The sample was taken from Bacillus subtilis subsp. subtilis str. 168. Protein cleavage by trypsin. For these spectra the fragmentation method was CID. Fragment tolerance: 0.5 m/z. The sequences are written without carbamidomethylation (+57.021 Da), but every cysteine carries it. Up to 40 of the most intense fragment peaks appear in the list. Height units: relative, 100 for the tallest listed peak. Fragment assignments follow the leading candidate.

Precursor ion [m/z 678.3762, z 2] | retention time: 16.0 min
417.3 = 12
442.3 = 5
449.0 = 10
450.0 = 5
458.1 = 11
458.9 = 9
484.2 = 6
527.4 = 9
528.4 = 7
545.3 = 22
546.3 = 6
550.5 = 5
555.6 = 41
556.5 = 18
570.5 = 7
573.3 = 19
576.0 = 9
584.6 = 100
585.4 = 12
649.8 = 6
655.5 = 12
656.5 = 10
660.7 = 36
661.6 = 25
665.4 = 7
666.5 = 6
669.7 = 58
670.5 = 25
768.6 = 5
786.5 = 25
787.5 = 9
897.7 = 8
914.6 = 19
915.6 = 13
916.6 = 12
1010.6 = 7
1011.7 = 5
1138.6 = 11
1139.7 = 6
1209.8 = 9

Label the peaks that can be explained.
[(417.3, "y4"), (545.3, "y5 +Q"), (786.5, "y7 +IK"), (914.6, "y8 +Q"), (458.1, "y8++"), (555.6, "y10++ +PV"), (584.6, "y11++ +G"), (442.3, "b5"), (1010.6, "b10"), (1138.6, "b11 +Q"), (527.4, "y5-H2O"), (768.6, "y7-H2O"), (897.7, "y8-NH3"), (665.4, "b7-H2O"), (655.5, "y6-H2O or a7"), (669.7, "precursor-H2O++"), (546.3, "y5 iso1"), (787.5, "y7 iso1"), (915.6, "y8 iso1"), (1011.7, "b10 iso1"), (1139.7, "b11 iso1")]

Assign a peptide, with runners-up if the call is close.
{"GMGPVQIKQAQAK": 0.99}

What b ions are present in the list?
b5, b10 and b11.

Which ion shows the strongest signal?
What appears at m/z 584.6 is y11++, namely the last 11 residues (GPVQIKQAQAK), charge 2+.

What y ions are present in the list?
y4, y5, y7, y8, y10 and y11.